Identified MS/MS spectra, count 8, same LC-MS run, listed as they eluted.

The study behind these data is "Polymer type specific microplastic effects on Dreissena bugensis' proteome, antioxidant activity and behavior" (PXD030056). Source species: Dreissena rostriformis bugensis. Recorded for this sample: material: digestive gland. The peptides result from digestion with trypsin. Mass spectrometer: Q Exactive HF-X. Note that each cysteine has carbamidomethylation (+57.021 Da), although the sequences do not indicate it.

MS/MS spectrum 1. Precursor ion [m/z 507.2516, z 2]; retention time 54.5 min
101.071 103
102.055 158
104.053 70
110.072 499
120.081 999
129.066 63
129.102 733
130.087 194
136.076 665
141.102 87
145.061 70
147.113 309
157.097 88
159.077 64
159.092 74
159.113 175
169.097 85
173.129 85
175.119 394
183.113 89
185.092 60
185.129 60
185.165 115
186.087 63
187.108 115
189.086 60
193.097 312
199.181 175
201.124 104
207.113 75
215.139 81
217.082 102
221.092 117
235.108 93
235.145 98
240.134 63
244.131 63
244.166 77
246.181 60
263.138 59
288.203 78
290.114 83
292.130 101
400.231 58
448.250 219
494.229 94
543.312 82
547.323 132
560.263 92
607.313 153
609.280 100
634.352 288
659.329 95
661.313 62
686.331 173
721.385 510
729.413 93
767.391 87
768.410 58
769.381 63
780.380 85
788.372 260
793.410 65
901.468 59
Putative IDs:
- GYSVIEM[+15.9949]AK, probability 98%
Monoisotopic mass: 1012.4899 Da
Precursor error: -1.3 ppm
Intensity explained: 32%
Residues the ladder does not order: G1-Y2, S3-V4, E6-A8
Fragment matches:
m/z 129.102: y1-18
m/z 136.076: Imm-Y
m/z 193.097: a2
m/z 147.113: y1
m/z 130.087: y1-17
m/z 102.055: Imm-E
m/z 607.313: y5
m/z 221.092: b2
m/z 201.124: y2-17
m/z 494.229: y4
m/z 729.413: y7-64
m/z 290.114: b3-18
m/z 543.312: y5-64
m/z 104.053: Imm-M
m/z 793.410: y7

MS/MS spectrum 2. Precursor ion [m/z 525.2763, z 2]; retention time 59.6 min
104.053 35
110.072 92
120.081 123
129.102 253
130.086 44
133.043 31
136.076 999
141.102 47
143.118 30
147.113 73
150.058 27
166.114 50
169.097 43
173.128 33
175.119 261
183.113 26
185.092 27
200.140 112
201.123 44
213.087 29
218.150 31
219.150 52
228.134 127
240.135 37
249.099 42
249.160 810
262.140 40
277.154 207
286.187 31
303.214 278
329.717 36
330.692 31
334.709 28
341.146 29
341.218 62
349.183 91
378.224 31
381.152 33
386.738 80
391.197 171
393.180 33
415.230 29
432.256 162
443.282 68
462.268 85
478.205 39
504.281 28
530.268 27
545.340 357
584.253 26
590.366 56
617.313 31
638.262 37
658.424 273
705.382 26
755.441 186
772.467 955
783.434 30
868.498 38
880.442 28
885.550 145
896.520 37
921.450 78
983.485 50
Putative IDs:
- KGLINMMDK, probability 90%
Monoisotopic mass: 1048.5409 Da
Precursor error: -2.7 ppm
Intensity explained: 9%
Protein match: Aldehyde dehydrogenase (DPMN_011978, A0A9D4S0V5)
Residues the ladder does not order: G2-I4, N5-M6
Fragment matches:
m/z 129.102: y1-18
m/z 921.450: y8
m/z 147.113: y1
m/z 130.086: y1-17
m/z 169.097: b2-17
m/z 262.140: y2
m/z 638.262: y5
m/z 104.053: Imm-M
m/z 393.180: y3

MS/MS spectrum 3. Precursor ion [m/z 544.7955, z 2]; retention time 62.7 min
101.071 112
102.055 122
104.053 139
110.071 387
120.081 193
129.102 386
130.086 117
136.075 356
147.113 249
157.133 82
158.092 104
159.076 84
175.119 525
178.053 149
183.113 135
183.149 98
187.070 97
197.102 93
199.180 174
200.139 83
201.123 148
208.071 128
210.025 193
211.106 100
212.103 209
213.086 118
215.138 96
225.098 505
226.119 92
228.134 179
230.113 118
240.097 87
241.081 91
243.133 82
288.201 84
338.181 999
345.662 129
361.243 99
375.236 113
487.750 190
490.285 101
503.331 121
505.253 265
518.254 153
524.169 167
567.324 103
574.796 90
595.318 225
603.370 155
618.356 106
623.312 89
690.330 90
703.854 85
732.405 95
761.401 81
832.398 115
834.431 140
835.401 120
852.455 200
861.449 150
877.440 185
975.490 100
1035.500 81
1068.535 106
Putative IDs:
- LNEEIETIK, probability 90%
Monoisotopic mass: 1087.5761 Da
Precursor error: +0.3 ppm
Intensity explained: 18%
Protein match: CAP-Gly domain-containing protein (DPMN_007146, A0A9D4MVN1)
Residues the ladder does not order: T7-I8
Fragment matches:
m/z 129.102: y1-18
m/z 147.113: y1
m/z 228.134: b2
m/z 603.370: y5
m/z 861.449: y7
m/z 102.055: Imm-E
m/z 130.086: y1-17
m/z 490.285: y4
m/z 975.490: y8
m/z 211.106: b2-17
m/z 361.243: y3
m/z 732.405: y6
m/z 200.139: a2

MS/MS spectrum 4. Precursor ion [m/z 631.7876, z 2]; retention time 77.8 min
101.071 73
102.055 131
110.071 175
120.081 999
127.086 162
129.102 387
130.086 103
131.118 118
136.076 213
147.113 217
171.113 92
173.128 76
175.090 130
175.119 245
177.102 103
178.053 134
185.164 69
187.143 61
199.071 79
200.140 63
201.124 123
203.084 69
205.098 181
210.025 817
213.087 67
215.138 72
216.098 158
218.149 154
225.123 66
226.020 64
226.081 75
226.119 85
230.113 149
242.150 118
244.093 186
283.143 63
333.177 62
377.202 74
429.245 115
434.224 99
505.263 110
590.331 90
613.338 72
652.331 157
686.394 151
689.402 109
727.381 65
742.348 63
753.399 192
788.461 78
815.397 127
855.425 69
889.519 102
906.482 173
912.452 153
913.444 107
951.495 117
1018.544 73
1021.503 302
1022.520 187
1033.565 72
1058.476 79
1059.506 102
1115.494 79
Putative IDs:
- FGDGAYFATDAK, probability 99%
Monoisotopic mass: 1261.5615 Da
Precursor error: -0.7 ppm
Intensity explained: 37%
Residues the ladder does not order: D3-A5
Fragment matches:
m/z 120.081: Imm-F
m/z 129.102: y1-18
m/z 147.113: y1
m/z 136.076: Imm-Y
m/z 244.093: int DGA
m/z 205.098: b2
m/z 652.331: y6
m/z 218.149: y2
m/z 815.397: y7
m/z 201.124: y2-17
m/z 505.263: y5
m/z 177.102: a2
m/z 130.086: y1-17
m/z 434.224: y4
m/z 1115.494: y11
m/z 1058.476: y10
m/z 200.140: y2-18
m/z 333.177: y3

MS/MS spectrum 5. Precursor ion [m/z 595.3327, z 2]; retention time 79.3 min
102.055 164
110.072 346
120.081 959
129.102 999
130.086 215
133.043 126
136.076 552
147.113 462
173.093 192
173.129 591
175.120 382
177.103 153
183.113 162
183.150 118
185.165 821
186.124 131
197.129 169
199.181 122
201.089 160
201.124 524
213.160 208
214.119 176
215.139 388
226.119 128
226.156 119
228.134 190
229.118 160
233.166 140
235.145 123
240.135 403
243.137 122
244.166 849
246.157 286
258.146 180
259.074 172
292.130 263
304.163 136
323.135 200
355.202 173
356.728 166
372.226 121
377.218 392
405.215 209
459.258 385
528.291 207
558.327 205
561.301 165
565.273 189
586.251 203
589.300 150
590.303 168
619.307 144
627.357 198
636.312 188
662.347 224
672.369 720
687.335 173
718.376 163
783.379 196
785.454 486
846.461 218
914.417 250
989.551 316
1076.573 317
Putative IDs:
- LSGFINVSQPK, probability 99%
Monoisotopic mass: 1188.6503 Da
Precursor error: +0.5 ppm
Intensity explained: 54%
Residues the ladder does not order: none
Fragment matches:
m/z 129.102: y1-18
m/z 120.081: Imm-F
m/z 244.166: y2
m/z 672.369: y6
m/z 173.129: a2
m/z 201.124: b2
m/z 785.454: y7
m/z 147.113: y1
m/z 240.135: b3-18
m/z 377.218: a4
m/z 459.258: y4
m/z 1076.573: y10
m/z 989.551: y9
m/z 292.130: int SGF
m/z 130.086: y1-17
m/z 405.215: b4
m/z 558.327: y5
m/z 228.134: int IN
m/z 258.146: b3
m/z 214.119: int NV
m/z 355.202: y3-17
m/z 183.113: b2-18
m/z 186.124: int NV-28
m/z 226.119: int QP
m/z 372.226: y3
m/z 226.156: y2-18

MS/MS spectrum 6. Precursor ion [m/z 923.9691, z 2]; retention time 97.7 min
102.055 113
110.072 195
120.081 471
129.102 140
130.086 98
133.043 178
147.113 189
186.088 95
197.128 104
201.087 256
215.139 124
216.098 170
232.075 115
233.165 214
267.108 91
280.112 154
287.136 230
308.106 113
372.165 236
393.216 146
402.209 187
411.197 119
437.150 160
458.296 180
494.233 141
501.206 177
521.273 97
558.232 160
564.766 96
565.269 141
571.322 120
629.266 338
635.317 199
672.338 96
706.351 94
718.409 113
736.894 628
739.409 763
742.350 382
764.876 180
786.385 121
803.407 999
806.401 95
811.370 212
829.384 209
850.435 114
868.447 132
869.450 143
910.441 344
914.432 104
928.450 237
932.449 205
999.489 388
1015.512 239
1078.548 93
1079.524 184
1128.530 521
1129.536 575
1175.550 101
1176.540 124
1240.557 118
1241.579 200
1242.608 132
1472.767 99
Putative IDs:
- SASEPPSICVTPYPLTK, probability 90%
Monoisotopic mass: 1845.9183 Da
Precursor error: +2.9 ppm
Intensity explained: 18%
Protein match: Valine--tRNA ligase (DPMN_092184, A0A9D4R1F4)
Residues the ladder does not order: S1-E4, P5-I8, C9-T11, P12-Y13, P14-T16
Fragment matches:
m/z 736.894: y13(2+)
m/z 1129.536: b11
m/z 147.113: y1
m/z 458.296: y4
m/z 133.043: Imm-C(cam)
m/z 129.102: y1-18
m/z 102.055: Imm-E
m/z 718.409: y6
m/z 1472.767: y13
m/z 130.086: y1-17
m/z 1078.548: y9
Further peaks fit a co-eluting peptide: AYHEQLSVAEITNACFEPANQM[+15.9949]VK, charge 3, m/z 922.76; its peaks: b3 372.165, y3 393.216, b4 501.206, y4 521.273, b5 629.266, y5 635.317, y6 706.351, b6 742.350, y7 803.407, b7 829.384, b8 928.450, y8 932.449, b9 999.489, y9 1079.524, b10 1128.530

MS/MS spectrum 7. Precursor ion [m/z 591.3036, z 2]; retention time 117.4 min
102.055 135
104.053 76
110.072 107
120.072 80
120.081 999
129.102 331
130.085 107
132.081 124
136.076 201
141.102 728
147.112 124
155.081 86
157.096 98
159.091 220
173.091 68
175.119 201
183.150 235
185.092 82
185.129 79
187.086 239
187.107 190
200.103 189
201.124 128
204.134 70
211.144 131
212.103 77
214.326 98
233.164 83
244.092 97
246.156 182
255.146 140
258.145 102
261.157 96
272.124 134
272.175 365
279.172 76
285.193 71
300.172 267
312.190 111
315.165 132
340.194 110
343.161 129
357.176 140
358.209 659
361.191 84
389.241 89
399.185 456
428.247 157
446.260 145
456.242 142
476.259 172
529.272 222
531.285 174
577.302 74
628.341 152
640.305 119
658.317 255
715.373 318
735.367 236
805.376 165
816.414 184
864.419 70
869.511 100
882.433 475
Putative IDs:
- LWFGTMGLEK, probability 99%
Monoisotopic mass: 1180.5951 Da
Precursor error: -2.0 ppm
Intensity explained: 33%
Residues the ladder does not order: L1-W2, G4-T5, L8-E9
Fragment matches:
m/z 120.081: Imm-F
m/z 882.433: y8
m/z 272.175: a2
m/z 129.102: y1-18
m/z 300.172: b2
m/z 735.367: y7
m/z 159.091: Imm-W
m/z 428.247: y4-18
m/z 446.260: y4
m/z 102.055: Imm-E
m/z 147.112: y1
m/z 130.085: y1-17
m/z 258.145: y2-18
m/z 389.241: y3
m/z 104.053: Imm-M
m/z 577.302: y5
m/z 864.419: y8-18

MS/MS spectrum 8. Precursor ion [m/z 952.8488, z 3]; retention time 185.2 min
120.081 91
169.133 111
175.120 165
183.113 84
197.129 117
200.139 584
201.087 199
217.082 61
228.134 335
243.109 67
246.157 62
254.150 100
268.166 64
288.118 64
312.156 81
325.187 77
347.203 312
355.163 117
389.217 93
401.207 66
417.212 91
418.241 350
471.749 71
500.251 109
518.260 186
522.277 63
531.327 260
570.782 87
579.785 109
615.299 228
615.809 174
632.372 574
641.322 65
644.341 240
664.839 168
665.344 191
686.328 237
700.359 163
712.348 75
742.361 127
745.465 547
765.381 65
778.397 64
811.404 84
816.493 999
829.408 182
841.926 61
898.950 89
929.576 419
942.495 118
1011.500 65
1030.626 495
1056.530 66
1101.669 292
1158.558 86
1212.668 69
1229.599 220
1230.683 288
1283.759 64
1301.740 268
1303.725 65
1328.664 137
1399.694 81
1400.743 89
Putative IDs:
- NIPVGYTPDVLTDAVAEATIALTLATAR, probability 99%
Monoisotopic mass: 2855.5280 Da
Precursor error: -1.2 ppm
Intensity explained: 62%
Protein match: Glyoxylate reductase/hydroxypyruvate reductase (DPMN_116984, A0A9D4QTW4)
Residues the ladder does not order: N1-I2, V4-Y6, T7-V10, L11-V15, A16-E17
Fragment matches:
m/z 816.493: y8
m/z 200.139: a2
m/z 632.372: y6
m/z 745.465: y7
m/z 1030.626: y10
m/z 929.576: y9
m/z 418.241: y4
m/z 228.134: b2
m/z 347.203: y3
m/z 1101.669: y11
m/z 1301.740: y13
m/z 531.327: y5
m/z 644.341: b6
m/z 201.087: int AE
m/z 518.260: int PVGYT
m/z 175.120: y1
m/z 197.129: int PV
m/z 169.133: int PV-28
m/z 254.150: int PVG
m/z 417.212: int PVGY
m/z 312.156: int PDV
m/z 325.187: b3
m/z 1056.530: b10
m/z 288.118: int TDA
m/z 246.157: y2
m/z 217.082: int TD